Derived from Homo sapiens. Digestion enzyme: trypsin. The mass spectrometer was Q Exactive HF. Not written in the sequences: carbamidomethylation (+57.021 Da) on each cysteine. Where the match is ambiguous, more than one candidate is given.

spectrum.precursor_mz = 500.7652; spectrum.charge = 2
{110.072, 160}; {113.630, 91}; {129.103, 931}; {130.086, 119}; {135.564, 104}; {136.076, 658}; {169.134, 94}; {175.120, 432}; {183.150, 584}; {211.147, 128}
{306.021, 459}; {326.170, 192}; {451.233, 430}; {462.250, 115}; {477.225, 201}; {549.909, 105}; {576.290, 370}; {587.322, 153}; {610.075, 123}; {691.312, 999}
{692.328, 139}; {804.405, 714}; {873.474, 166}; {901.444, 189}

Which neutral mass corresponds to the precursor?
By the relation M = (m/z − 1.00728) × 2, M is 999.516 Da.

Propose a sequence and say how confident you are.
VPLDVACAR
Certainty: 0.99
Not ruled out: n/a

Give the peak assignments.
y1+ (175.12) | y4+ (477.23) | y5+ (576.29) | y7+ (804.41) | y8++ (451.23) | a2+ (169.13) | int. PL-CO (183.15) | int. PL (211.15) | int. PLD (326.17)